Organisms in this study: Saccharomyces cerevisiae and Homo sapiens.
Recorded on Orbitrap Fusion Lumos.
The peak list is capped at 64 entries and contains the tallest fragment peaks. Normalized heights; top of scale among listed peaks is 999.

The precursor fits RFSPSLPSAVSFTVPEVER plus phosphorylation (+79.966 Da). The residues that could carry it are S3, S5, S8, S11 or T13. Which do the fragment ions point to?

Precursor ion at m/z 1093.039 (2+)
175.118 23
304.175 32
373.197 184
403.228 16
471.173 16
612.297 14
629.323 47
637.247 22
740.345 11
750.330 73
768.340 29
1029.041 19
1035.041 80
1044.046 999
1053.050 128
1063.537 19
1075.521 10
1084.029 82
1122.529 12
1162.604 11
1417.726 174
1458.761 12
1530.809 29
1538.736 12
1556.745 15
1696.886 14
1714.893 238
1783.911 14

The peptide is RFS[Phospho]PSLPSAVSFTVPEVER, with the modification on S3. Modification at S3 explains b3 at 471.173 and y16 at 1714.893; modification at S5 does not. A modification at S3 accounts for b6 at 768.340, y13 at 1417.726 and y16 at 1714.893, whereas one at S8 does not. A modification at S3 accounts for b6 at 768.340, y13 at 1417.726 and y16 at 1714.893, whereas one at S11 does not.

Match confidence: almost certain
Peak identities: 175.118 y1; 403.228 y3; 629.323 y5; 1063.537 y9; 1162.604 y10; 1417.726 y13; 1530.809 y14; 1714.893 y16; 304.175 b2; 471.173 b3; 768.340 b6; 1122.529 b10; 1556.745 b14; 612.297 y5-NH3; 1696.886 y16-H2O; 373.197 b3-H3PO4; 637.247 b5-H2O; 750.330 b6-H2O; 1458.761 b14-H3PO4; 1538.736 b14-H2O; 740.345 a6; 1044.046 parent-H3PO4++; 1084.029 parent-H2O++